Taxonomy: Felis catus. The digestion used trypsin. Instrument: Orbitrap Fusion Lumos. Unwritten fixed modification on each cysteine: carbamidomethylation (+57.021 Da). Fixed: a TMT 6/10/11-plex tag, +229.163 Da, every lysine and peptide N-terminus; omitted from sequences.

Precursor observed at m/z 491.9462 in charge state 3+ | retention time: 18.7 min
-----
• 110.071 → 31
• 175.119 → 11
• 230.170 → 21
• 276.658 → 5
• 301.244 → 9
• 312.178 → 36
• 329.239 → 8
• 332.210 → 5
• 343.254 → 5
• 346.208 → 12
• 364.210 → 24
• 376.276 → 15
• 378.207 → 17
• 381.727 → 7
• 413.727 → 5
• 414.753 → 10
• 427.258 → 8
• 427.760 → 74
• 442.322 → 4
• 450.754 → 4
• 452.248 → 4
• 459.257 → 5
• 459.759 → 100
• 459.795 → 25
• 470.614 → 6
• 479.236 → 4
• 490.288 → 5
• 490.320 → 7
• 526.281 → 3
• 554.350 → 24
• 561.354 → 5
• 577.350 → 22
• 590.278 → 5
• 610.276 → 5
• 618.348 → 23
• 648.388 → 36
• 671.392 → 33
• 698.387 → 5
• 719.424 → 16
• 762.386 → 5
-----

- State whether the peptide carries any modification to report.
  Yes, this peptide has oxidation on M1.

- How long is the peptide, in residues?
  Its length is 9 residues.

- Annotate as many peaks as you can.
  376.28 → y1+
490.32 → y2+
577.35 → y3+
648.39 → y4+
719.42 → y5+
490.29 → b2+
618.35 → b3+
378.21 → b4++
413.73 → b5++
554.35 → b3-CH4SO+
470.61 → p-CH4SO+++
110.07 → immonium H
230.17 → tag ion

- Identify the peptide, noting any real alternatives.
  M[+15.9949]LQHAASNK
Match probability: 99%
Next best: none close

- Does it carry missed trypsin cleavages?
  Zero missed sites.

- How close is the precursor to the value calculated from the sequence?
  The deviation from the calculated m/z of 491.9465 is -0.5 ppm.

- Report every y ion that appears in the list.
  y1, y2, y3, y4 and y5.